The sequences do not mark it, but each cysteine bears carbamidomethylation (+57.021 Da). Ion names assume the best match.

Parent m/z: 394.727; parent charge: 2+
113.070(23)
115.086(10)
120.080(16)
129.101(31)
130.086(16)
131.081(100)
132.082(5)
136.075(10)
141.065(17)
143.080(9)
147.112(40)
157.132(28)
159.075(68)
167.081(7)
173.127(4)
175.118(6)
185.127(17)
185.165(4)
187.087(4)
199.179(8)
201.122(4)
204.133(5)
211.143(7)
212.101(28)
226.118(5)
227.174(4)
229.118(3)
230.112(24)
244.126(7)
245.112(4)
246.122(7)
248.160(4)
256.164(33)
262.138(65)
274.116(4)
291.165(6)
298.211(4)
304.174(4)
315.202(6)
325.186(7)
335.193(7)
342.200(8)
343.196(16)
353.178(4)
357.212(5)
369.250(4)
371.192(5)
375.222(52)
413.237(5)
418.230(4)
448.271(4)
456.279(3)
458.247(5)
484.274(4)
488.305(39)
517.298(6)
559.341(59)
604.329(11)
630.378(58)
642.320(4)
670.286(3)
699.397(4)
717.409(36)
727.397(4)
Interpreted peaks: [(147.11, "y1 +K"), (262.14, "y2 +D"), (375.22, "y3 +L"), (488.31, "y4 +L"), (559.34, "y5 +A"), (630.38, "y6 +A"), (717.41, "y7 +S"), (159.08, "b2 +AS"), (230.11, "b3 +A"), (129.10, "y1-H2O"), (130.09, "y1-NH3"), (244.13, "y2-H2O"), (245.11, "y2-NH3"), (357.21, "y3-H2O"), (699.40, "y7-H2O"), (141.07, "b2-H2O"), (212.10, "b3-H2O"), (131.08, "a2"), (115.09, "internal-AA-CO"), (143.08, "internal-AA"), (157.13, "internal-AL-CO"), (185.13, "internal-AL"), (199.18, "internal-LL-CO"), (201.12, "internal-LD-CO"), (227.17, "internal-LL"), (229.12, "internal-LD"), (256.16, "internal-AAL"), (298.21, "internal-ALL"), (342.20, "internal-LLD"), (343.20, "internal-SAAL"), (369.25, "internal-AALL"), (413.24, "internal-ALLD"), (132.08, "a2 13C")]
Best match: ASAALLDK
Confidence: confident
Modified residues: none | Elemental formula: C34H61N9O12 | Matched intensity: 81% | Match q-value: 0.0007 | Taxon: Homo sapiens | Measured neutral mass: 787.439 Da | Residues whose order the peaks leave open: none

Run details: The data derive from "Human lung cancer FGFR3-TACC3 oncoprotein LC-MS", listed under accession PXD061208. Source species: Homo sapiens. Sample conditions: strain: A549; material: cell lysate immunoprecipitate; extract: anti-FLAG immunoprecipitation. Proteolysis was carried out with trypsin. Acquisition: HCD on Orbitrap Exploris 480.